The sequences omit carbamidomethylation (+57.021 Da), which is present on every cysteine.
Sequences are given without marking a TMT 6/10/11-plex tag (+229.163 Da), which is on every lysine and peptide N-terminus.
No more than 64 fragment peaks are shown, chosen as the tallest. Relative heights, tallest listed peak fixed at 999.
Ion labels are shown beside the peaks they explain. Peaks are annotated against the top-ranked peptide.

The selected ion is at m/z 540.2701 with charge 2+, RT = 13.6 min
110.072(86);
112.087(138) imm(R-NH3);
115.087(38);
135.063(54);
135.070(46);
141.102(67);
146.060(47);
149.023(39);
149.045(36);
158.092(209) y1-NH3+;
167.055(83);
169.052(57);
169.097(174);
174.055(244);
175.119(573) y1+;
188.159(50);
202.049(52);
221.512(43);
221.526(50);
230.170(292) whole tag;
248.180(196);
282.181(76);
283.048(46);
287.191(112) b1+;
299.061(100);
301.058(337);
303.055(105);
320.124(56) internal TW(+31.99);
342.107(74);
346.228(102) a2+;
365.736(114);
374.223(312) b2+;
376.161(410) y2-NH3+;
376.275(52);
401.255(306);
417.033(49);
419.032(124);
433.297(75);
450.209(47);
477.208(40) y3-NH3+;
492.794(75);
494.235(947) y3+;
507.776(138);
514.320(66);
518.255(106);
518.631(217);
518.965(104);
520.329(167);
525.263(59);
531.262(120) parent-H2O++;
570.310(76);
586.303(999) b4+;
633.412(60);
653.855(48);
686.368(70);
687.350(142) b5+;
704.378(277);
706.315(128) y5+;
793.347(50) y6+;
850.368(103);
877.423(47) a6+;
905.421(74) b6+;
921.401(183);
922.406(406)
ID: GSPDTW(+31.99)R
Est. probability: 90%
Elemental formula: C43[13C]4H71N12[15N]O16 | Mass error: +0.9 ppm | Matched intensity: 49%

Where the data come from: This one is from Oceanidesulfovibrio marinus. Sample details: run type: fraction series; strain: CS1; material: cells. The peptides come from proteins digested with trypsin. Spectra were acquired by HCD fragmentation; the instrument was Q Exactive Plus.